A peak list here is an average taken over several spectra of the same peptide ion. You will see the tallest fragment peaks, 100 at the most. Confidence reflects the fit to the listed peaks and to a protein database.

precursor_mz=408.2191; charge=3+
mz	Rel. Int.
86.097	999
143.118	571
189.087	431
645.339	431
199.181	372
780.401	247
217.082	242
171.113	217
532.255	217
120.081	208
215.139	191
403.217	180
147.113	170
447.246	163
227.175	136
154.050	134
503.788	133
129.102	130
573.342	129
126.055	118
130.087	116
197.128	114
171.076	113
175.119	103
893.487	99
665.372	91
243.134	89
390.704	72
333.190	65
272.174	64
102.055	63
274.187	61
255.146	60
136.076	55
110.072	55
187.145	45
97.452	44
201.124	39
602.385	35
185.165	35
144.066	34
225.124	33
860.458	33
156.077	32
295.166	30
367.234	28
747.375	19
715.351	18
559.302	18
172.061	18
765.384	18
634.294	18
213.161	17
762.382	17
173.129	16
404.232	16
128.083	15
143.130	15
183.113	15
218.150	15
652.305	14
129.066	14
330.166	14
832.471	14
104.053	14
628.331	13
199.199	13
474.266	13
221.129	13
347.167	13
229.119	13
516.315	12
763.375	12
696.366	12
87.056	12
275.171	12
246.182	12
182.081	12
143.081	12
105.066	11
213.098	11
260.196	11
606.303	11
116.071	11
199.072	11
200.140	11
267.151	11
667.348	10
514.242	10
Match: SELLDSRFGAK (prob. 99%)
PTMs: none
Matched intensity: 55%
Order not shown by the fragments: S1-E2, S6-F8
Ions assigned: 86.10 immonium L/I, 102.06 immonium E, 120.08 immonium F, 129.07 int GA, 129.10 y(1)-H2O+, 130.09 y(1)-NH3+, 147.11 y(1)+, 189.09 a(2)+, 199.07 b(2)-H2O+, 199.18 int LL-CO, 200.14 y(2)-H2O+, 201.12 y(2)-NH3+, 215.14 int EL-CO, 217.08 b(2)+, 218.15 y(2)+, 225.12 int EL-H2O, 227.18 int LL, 229.12 int LD, 243.13 int EL, 275.17 y(3)+, 330.17 b(3)+, 333.19 y(6)++, 390.70 y(7)++, 404.23 y(4)-H2O+, 447.25 y(8)++, 503.79 y(9)++, 559.30 y(10)-H2O++, 665.37 y(6)+, 763.38 y(7)-NH3+, 780.40 y(7)+, 893.49 y(8)+

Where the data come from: The sample under study is from Escherichia coli. The technique used to fragment the peptides was HCD.